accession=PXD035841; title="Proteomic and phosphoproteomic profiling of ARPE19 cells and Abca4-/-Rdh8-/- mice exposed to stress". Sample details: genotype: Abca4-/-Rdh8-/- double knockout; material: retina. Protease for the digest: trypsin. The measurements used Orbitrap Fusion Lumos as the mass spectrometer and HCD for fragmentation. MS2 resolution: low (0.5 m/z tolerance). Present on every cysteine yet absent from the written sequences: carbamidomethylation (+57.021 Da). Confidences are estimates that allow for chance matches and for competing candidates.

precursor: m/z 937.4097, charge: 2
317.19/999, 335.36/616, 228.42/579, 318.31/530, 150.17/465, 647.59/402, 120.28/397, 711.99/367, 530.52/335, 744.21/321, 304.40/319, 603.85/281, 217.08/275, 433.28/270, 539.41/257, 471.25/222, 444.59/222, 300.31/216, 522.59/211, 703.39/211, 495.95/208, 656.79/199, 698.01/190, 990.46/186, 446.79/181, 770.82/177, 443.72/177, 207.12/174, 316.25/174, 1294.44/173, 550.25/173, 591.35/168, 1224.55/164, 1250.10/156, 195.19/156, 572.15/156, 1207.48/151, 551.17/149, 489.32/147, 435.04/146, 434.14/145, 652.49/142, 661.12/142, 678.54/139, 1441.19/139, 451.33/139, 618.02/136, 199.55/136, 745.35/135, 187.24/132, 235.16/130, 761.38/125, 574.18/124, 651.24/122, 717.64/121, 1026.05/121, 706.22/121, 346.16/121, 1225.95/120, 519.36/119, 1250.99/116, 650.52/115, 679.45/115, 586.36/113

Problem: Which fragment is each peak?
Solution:
150.17 y1 +M
207.12 y2 +G
335.36 y3 +Q
650.52 y6 +SEV
195.19 b2 +HG
471.25 b4 +FE
572.15 b5 +T
744.21 b7 +GD
990.46 b9 +FV
495.95 b9 2+
539.41 b10 2+ +S
1224.55 b11 +F
317.19 y3-H2O
120.28 immonium F
745.35 b7 isotope

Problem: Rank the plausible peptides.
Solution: HGFETGDFVSFSEVQGM [99%]